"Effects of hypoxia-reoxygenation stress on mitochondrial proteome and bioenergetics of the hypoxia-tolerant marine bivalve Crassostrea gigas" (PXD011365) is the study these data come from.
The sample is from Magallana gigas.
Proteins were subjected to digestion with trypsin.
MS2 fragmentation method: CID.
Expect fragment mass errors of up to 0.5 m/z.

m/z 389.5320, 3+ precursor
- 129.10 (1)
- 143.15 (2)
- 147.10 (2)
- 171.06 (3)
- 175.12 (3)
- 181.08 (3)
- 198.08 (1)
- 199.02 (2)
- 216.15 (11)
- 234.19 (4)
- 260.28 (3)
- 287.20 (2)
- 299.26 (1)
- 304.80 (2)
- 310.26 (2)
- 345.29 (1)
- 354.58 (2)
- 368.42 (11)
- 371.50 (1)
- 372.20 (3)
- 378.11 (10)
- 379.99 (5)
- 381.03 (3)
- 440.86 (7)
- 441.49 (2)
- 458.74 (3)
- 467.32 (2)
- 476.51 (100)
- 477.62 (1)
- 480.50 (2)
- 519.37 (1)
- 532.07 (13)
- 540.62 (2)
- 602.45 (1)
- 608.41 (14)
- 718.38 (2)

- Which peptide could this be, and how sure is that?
  SQAVFDRESK 99%

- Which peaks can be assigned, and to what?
  y1 (147.10), b2-17 (199.02), b2 (216.15), y2 (234.19), y4^2 (260.28), b4-18 (368.42), y7^2 (440.86), y8^2 (476.51), y9^2 (540.62)